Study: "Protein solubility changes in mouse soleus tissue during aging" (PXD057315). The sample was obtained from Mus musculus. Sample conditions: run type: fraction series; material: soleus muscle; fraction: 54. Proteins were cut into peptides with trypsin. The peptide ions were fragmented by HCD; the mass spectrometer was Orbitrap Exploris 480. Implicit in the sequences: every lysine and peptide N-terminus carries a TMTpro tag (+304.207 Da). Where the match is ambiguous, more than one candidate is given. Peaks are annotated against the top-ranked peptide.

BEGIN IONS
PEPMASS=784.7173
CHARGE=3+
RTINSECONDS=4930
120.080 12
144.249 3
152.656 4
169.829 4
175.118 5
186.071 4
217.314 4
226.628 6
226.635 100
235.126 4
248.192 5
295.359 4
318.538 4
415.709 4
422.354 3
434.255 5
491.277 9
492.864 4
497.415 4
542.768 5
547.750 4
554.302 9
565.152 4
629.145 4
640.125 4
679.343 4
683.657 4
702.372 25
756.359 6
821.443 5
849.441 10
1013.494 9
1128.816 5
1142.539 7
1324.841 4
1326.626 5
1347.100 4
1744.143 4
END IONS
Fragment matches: y1 at 175.118, y4 at 554.302, y6 at 756.359, y9 at 1013.494, y10 at 1142.539, b1 at 434.255, b2 at 491.277, b4 at 702.372, b5 at 849.441, y12-CH4SO at 1326.626, a5 at 821.443, immonium F at 120.080
Call: EGPNFITM(ox)EGTVSDHIER
Confidence: very strong, 99%
Modifications: oxidation on M8 | Matched intensity: 35% | Bond coverage: 9 of 17 | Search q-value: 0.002 | Species: Mus musculus